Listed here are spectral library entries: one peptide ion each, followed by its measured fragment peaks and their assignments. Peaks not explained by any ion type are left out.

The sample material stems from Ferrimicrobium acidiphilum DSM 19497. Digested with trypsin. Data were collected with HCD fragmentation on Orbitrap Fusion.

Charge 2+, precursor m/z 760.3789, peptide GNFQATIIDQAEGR
172.071:15 = b2
175.118:2 = y1
200.103:3 = internal-QA
232.140:13 = y2
276.134:14 = internal-FQ
302.113:4 = b3-NH3
319.140:19 = b3
361.182:3 = y3
390.178:7 = internal-NFQ
430.171:4 = b4-NH3
432.219:9 = y4
442.229:5 = y8-H2O++
501.210:9 = b5-NH3
518.238:7 = b5
543.248:4 = y5-NH3
560.279:28 = y5
592.307:11 = y11-H2O++
601.273:4 = b6-H2O
602.256:7 = b6-NH3
619.280:3 = b6
665.849:3 = y12-H2O++
675.307:46 = y6
714.355:8 = b7-H2O
751.866:4 = p-NH3++
788.390:95 = y7
901.475:54 = y8
984.511:4 = y9-H2O
1002.522:100 = y9
1055.547:11 = y10-H2O
1073.559:94 = y10
1184.589:11 = y11-NH3
1201.613:24 = y11
Conf.: secure

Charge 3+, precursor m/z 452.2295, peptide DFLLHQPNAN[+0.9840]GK
120.081:15 = immonium F
129.102:5 = y1-H2O
147.113:3 = y1
186.124:3 = y2-H2O
204.134:23 = y2
223.156:3 = internal-LH-CO
235.108:100 = a2
245.092:3 = b2-H2O
251.151:17 = internal-LH
263.103:20 = b2
266.125:15 = internal-HQ
301.151:5 = y6++
319.162:10 = y3
364.235:16 = internal-LLH
376.188:3 = b3
379.210:11 = internal-LHQ
390.199:7 = y4
398.168:5 = internal-PNAN[+0.9840]
425.201:3 = y8-NH3++
433.710:40 = y8++
481.741:8 = y9-NH3++
490.253:21 = y9++
492.294:11 = internal-LLHQ
504.244:4 = y5
538.283:6 = y10-NH3++
546.795:29 = y10++
584.273:4 = y6-NH3
601.295:46 = y6
712.329:20 = y7-NH3
729.354:11 = y7
754.389:2 = b6
866.412:9 = y8
Conf.: secure

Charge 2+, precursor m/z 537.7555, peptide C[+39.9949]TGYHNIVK
110.070:11 = immonium H
129.101:22 = y1-H2O
130.085:28 = y1-NH3
136.075:27 = immonium Y
147.112:54 = y1
217.063:7 = a2
227.048:6 = b2-H2O
228.134:2 = internal-NI
228.170:3 = y2-H2O
245.058:4 = b2
246.180:21 = y2
252.108:5 = internal-HN
284.069:4 = b3-H2O
305.686:12 = y5++
327.202:3 = internal-NIV
358.626:2 = b6++
359.263:4 = y3
365.192:5 = internal-HNI
387.219:4 = y6++
415.169:3 = b7++
415.729:10 = y7++
456.279:2 = y4-NH3
464.262:6 = internal-HNIV
466.254:2 = y8++
473.308:19 = y4
528.751:11 = p-H2O++
574.209:12 = a5
602.203:27 = b5
610.368:34 = y5
688.252:9 = a6
698.239:3 = b6-H2O
716.246:100 = b6
773.432:3 = y6
801.336:20 = a7
811.324:4 = b7-H2O
829.331:96 = b7
900.405:5 = a8
910.390:3 = b8-H2O
911.376:4 = b8-NH3
928.399:37 = b8
Conf.: probable

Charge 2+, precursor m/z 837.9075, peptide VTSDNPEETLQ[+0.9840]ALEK
147.113:3 = y1
173.128:10 = a2
183.112:6 = b2-H2O
201.123:9 = b2
227.103:3 = internal-PE
258.145:2 = y2-H2O
270.143:7 = b3-H2O
276.155:4 = y2
317.109:4 = internal-SDN
356.143:3 = internal-PEE
385.173:2 = b4-H2O
389.240:5 = y3
403.182:5 = b4
418.157:6 = internal-TSDN
460.277:9 = y4
499.216:3 = b5-H2O
500.201:7 = b5-NH3
517.225:8 = b5
570.795:6 = y10-H2O++
579.799:18 = y10++
589.320:8 = y5
628.313:3 = y11-NH3++
636.817:5 = y11++
699.320:3 = internal-PEETLQ[+0.9840]
702.405:8 = y6
726.301:2 = b7-NH3
729.338:3 = y13-NH3++
803.452:18 = y7
828.907:3 = p-H2O++
932.494:16 = y8
1043.527:4 = y9-H2O
1061.538:13 = y9
1140.577:7 = y10-H2O
1158.590:100 = y10
1272.636:12 = y11
1387.665:11 = y12
1474.695:16 = y13
Conf.: secure

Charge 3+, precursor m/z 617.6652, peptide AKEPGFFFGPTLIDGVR
155.081:8 = internal-PG
199.107:7 = internal-PT
200.139:15 = b2
267.149:9 = internal-FF-CO
295.144:6 = internal-FF
302.151:9 = internal-PGF
311.173:5 = b3-H2O
329.184:17 = b3
331.209:45 = y3
378.226:9 = y7-H2O++
435.757:59 = y8++
446.237:52 = y4
455.261:8 = y9-H2O++
464.267:9 = y9++
537.797:5 = y10++
559.321:100 = y5
596.291:11 = internal-PGFFF
630.329:23 = b6
638.322:6 = b12-NH3++
672.407:55 = y6
752.905:15 = y14-H2O++
753.405:16 = y14-H2O++ isotope
759.389:12 = b7-H2O
761.914:20 = y14++
773.456:40 = y7
777.397:36 = b7
870.508:70 = y8
909.519:26 = y9-H2O
924.466:19 = b8
927.529:87 = y9
963.478:7 = b9-H2O
981.486:28 = b9
1074.597:26 = y10
1161.586:5 = b11-H2O
1221.675:5 = y11
1292.663:7 = b12
Conf.: secure